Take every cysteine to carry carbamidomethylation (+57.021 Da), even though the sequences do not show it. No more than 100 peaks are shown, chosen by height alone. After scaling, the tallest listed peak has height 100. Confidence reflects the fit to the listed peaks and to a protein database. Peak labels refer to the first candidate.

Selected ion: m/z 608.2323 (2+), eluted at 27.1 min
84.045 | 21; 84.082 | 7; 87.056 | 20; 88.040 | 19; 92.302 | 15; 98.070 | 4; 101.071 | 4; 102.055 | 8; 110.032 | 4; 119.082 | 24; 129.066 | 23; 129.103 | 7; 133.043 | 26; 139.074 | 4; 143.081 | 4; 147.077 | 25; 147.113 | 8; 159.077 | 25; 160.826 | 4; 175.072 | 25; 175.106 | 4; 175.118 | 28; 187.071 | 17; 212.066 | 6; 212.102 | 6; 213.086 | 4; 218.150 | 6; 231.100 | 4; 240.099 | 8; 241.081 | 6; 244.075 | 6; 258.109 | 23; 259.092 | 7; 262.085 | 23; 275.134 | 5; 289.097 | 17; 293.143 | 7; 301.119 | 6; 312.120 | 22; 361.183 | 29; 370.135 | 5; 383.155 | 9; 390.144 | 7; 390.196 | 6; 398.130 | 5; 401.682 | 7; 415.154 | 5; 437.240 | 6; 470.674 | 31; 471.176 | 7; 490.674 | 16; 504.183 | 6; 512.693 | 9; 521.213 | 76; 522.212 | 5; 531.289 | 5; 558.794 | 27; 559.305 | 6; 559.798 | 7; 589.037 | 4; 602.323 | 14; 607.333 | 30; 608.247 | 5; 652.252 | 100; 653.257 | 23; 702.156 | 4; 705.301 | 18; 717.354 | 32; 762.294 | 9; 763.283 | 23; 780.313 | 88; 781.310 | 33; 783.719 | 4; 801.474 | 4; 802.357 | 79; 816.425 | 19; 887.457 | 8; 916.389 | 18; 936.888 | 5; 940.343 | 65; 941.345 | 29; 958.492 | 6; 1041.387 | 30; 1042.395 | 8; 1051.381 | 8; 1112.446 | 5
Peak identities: 175.12 y1+ +R; 361.18 y3+ +GE; 521.21 y4+ +C; 652.25 y5+ +M; 780.31 y6+ +Q; 940.34 y7+ +C; 470.67 y7++; 1041.39 y8+ +T; 175.07 b2+ +SS; 504.18 y4-NH3+; 762.29 y6-H2O+; 763.28 y6-NH3+; 258.11 b3-H2O+; 147.08 a2+; 159.08 int. GE-CO; 187.07 int. GE; 244.08 int. TC-H2O; 262.09 int. TC; 289.10 int. CQ; 390.14 int. TCQ; 84.05 immonium E-H2O; 101.07 immonium Q; 102.06 immonium E; 133.04 immonium C(cam); 471.18 y7++ iso1; 522.21 y4+ iso1; 653.26 y5+ iso1; 781.31 y6+ iso1; 941.35 y7+ iso1; 1042.40 y8+ iso1
Candidates, best first:
* SSTCQMCGER [99%]
Elemental formula: C43H74N16O19S3
Cleavages seen: 7 of 9
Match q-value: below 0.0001
Taxon: Mus musculus
Neutral mass: 1214.450 Da
Order not shown by the fragments: G8-E9

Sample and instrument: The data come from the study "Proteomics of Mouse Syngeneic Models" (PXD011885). The sample analysed here came from Mus musculus. The sample: strain: CT26; tumor type: colorectal cancer; extract: membrane-enriched fraction. Enzymatic digestion was performed using trypsin. Acquired on Q Exactive with HCD.